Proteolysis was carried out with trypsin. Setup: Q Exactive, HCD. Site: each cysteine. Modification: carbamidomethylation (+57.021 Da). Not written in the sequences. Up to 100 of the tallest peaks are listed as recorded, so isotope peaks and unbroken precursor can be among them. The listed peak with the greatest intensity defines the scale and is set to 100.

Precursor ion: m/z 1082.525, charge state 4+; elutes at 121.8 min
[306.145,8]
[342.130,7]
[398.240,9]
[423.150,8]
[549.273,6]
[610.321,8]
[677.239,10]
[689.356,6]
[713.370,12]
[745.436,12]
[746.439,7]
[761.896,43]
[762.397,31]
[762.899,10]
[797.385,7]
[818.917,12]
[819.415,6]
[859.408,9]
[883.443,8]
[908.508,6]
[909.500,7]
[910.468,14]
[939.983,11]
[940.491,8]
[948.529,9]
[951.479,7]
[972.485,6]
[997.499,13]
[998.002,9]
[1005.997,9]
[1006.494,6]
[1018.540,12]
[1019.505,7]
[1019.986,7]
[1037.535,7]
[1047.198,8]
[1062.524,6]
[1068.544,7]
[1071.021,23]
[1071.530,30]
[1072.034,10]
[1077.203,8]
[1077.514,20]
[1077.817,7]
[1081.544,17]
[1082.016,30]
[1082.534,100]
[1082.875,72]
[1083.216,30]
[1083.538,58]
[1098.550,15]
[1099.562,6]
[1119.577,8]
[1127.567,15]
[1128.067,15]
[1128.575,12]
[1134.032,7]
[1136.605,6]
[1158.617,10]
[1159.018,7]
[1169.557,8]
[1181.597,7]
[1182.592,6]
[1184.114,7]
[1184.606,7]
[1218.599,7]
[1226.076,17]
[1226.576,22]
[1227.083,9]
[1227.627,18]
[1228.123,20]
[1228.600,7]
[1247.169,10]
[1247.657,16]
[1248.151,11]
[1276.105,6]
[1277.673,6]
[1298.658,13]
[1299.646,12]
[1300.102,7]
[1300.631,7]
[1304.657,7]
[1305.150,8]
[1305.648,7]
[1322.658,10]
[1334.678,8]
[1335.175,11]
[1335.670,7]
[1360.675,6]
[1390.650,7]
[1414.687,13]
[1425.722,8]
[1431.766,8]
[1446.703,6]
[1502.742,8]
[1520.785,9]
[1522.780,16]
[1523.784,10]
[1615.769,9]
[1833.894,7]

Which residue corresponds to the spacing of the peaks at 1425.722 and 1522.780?
For a gap of 97.058, the match is proline (P), with residue mass 97.053.

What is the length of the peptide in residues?
37 residues.

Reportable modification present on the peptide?
No, nothing to report.

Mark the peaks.
1082.534 → precursor 4+
761.896 → y13 2+
762.397 → y13 2+ isotope
1071.530 → y18 2+ isotope
1071.021 → y18 2+
1228.123 → y21 2+ isotope
1227.627 → y21 2+
1522.780 → y13
1127.567 → y19 2+
1128.067 → y19 2+ isotope
1098.550 → b9
910.468 → b7
997.499 → y17 2+
818.917 → y14 2+
713.370 → y12 2+
1128.575 → y19 2+ 2nd isotope
939.983 → y16 2+
1335.175 → y23 2+ isotope
762.899 → y13 2+ 2nd isotope
677.239 → internal-PEDGYD
1072.034 → y18 2+ 2nd isotope
1523.784 → y13 isotope
998.002 → y17 2+ isotope
1425.722 → y12
1077.203 → y28 3+
883.443 → y15 2+
940.491 → y16 2+ isotope
1334.678 → y23 2+
342.130 → internal-PED
797.385 → b6
1335.670 → y23 2+ 2nd isotope
1184.114 → y20 2+
1184.606 → y20 2+ isotope
819.415 → y14 2+ isotope
1099.562 → b9 isotope
1062.524 → y18-NH3 2+

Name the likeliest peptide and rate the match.
NIYKDYITSPEDGYDVSLLFDLENPPPESEREQVINK
Probability: 99%

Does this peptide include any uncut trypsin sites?
The enzyme failed to cut after K4 and R31, giving a count of 2.

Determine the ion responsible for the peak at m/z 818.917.
The signal at m/z 818.917 is annotated y14 2+: the last 14 residues (NPPPESEREQVINK), charge 2+.

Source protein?
Arp2/3 complex 34 kDa subunit (NEMVEDRAFT_v1g241492, A7RY65), residues 74 to 110.